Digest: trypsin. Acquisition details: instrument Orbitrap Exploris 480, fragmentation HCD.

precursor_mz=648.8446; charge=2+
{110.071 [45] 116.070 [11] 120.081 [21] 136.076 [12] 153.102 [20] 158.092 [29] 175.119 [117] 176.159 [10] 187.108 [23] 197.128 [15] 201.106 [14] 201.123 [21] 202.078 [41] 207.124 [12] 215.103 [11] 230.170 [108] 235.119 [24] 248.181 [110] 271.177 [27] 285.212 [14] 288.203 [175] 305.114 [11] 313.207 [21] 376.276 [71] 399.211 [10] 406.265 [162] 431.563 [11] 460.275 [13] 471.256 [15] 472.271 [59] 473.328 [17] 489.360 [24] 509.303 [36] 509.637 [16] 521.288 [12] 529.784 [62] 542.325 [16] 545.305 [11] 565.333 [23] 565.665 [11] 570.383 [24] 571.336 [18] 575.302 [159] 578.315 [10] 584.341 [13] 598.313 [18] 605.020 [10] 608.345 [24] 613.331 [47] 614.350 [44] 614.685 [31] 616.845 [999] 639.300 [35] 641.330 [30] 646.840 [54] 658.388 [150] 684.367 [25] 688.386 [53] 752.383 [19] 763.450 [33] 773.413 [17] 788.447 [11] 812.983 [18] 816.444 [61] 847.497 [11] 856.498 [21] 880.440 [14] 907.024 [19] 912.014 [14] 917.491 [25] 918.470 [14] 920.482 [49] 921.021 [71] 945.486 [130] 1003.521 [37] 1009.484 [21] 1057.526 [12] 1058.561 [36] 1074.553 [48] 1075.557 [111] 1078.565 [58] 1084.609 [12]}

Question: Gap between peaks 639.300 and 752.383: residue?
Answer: A residue mass of 113.084, that of leucine or isoleucine (L/I), matches the observed gap of 113.083.

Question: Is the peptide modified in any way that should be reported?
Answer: Yes, the following: a TMT 6/10/11-plex tag on the N-terminus and oxidation on M1.

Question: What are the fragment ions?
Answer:
616.845	precursor-CH4SO(2+)
288.203	y2
575.302	b3-CH4SO
658.388	y5
945.486	b6-CH4SO
175.119	y1
230.170	whole tag
816.444	b5-CH4SO
688.386	b4-CH4SO
920.482	y7
639.300	b3
158.092	y1-NH3
271.177	y2-NH3
120.081	immonium F
1009.484	b6
752.383	b4
773.413	y6
880.440	b5
460.275	b2-CH4SO
545.305	y4

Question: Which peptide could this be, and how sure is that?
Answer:
  [+229.1629]-M[+15.9949]FDIQEIR, probability 99%

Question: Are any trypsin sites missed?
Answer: Missed sites: 0.

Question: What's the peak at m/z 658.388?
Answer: That peak, m/z 658.388, is y5: the last 5 residues (IQEIR), charge 1+.

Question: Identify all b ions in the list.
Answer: b3, b4, b5 and b6.